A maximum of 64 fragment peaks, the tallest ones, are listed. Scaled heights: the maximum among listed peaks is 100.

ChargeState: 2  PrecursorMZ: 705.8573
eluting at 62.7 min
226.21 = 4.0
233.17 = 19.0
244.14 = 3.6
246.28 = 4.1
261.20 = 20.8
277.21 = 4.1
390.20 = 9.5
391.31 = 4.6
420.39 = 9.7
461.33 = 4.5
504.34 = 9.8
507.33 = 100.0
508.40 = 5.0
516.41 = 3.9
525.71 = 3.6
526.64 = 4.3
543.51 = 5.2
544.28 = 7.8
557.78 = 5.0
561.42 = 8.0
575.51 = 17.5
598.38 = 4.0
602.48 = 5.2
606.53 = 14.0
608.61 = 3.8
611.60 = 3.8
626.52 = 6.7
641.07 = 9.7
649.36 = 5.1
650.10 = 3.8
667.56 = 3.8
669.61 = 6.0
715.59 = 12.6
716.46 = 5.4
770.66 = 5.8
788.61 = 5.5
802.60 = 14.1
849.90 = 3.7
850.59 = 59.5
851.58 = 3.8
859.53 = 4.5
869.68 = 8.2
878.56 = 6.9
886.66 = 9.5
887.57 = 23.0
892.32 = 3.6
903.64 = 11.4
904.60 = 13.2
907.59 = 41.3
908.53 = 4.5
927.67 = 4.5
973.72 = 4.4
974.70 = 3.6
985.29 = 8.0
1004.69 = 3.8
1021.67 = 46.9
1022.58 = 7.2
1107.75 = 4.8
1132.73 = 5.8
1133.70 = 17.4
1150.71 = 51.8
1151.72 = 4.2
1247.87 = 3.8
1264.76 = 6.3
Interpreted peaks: y2 = 246.28, y3 = 420.39, y4 = 507.33, y5 = 606.53, y7 = 850.59, y8 = 907.59, y9 = 1021.67, y10 = 1150.71, b2 = 261.20, b3 = 390.20, b4 = 504.34, b5 = 561.42, b8 = 904.60, b11 = 1264.76, y9-NH3 = 1004.69, y10-H2O = 1132.73, y10-NH3 = 1133.70, b5-H2O = 543.51, b5-NH3 = 544.28, b7-NH3 = 788.61, b8-H2O = 886.66, b8-NH3 = 887.57, b9-H2O = 973.72, a2 = 233.17, y4 iso1 = 508.40, y7 iso1 = 851.58, y8 iso1 = 908.53, y9 iso1 = 1022.58, y10 iso1 = 1151.72
Possible peptides:
1. IFENGPFVSC(+71.04)VK | 0.90
Modifications: propionamide on C10
Elemental formula: C65H99N15O18S
Share of listed intensity explained: 71%
Bond coverage: 9 of 11
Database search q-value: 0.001
Observed mass: 1409.700 Da

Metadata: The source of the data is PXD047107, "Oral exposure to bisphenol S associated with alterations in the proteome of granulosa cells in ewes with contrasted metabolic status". Taxon: Ovis aries. Experimental condition: strain: Ile-de-France; material: granulosa cells from preovulatory follicles; fraction: gel band 1. Digestion: trypsin. Measurements were performed with LTQ Orbitrap Velos as the instrument. The fragment scans are low resolution (about ±0.5 m/z).